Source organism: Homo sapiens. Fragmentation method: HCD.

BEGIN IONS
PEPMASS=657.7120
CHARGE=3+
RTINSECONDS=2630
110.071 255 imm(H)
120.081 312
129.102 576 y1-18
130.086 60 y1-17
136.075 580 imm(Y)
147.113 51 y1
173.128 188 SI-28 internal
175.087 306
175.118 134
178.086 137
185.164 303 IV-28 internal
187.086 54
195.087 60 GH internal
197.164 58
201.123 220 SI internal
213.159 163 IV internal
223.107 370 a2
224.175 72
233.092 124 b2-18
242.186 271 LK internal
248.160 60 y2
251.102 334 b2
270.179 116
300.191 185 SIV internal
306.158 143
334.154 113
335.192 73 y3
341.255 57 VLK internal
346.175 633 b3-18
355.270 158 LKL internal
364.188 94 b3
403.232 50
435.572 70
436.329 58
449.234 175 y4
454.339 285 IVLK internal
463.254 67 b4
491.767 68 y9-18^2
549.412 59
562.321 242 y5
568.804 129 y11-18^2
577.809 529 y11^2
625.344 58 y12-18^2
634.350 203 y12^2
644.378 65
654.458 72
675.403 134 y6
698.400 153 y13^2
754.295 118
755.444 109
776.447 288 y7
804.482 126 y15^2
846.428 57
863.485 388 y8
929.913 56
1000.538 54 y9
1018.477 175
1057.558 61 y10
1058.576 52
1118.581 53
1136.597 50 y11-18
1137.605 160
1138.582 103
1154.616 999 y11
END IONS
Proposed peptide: YSIVLKLPGHSTILNSTK
Estimated probability: 99%
Elemental formula: C90H151N23O26; Theoretical neutral mass: 1970.1201 Da; Precursor error: -3.0 ppm; Explained intensity: 77%; Cleavages seen: 16 of 17; Protein: Muscarinic acetylcholine receptor M3 (CHRM3, P20309); Location: 365-382; Precursor neutral mass: 1970.114 Da; Order not fixed by the main ion series: Y1-S2